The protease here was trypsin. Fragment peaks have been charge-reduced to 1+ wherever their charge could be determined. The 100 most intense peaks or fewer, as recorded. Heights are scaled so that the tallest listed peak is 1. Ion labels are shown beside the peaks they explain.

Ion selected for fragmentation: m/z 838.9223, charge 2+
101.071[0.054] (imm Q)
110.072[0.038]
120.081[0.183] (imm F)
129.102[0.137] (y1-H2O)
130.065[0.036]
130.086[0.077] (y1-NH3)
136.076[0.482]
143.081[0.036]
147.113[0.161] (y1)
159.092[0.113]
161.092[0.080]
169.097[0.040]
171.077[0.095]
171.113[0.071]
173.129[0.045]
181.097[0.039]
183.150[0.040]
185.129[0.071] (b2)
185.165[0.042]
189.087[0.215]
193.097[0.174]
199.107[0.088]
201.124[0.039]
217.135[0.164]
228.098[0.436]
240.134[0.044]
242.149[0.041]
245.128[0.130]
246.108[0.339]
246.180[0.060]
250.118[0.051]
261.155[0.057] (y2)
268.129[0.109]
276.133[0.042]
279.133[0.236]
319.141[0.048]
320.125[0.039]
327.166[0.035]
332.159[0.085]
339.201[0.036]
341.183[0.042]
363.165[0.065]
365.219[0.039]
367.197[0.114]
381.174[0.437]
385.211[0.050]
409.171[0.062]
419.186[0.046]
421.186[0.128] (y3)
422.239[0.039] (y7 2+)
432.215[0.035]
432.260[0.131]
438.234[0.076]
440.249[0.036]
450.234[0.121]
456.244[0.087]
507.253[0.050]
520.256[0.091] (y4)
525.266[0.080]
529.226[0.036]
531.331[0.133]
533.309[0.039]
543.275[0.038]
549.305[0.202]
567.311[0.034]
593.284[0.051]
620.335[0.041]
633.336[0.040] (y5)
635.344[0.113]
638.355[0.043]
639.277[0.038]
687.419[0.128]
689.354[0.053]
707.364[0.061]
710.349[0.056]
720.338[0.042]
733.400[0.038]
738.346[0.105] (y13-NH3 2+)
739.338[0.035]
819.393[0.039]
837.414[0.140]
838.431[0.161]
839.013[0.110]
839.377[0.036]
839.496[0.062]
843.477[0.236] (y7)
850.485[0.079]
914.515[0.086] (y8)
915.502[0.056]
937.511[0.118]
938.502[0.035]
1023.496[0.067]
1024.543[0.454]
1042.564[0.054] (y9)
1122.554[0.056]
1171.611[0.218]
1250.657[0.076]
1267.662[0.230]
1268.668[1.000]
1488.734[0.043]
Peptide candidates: {"LAFDGMQAPLLVC(cam)NK": "90%"}
Modifications: carbamidomethylation on C13
Monoisotopic mass: 1675.8426 Da
Mass error: -7.5 ppm
Intensity explained: 14%
Bonds covered: 9 of 14
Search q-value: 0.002
Measured neutral mass: 1675.830 Da
Residues the ladder does not order: L1-A2, F3-M6, P9-L10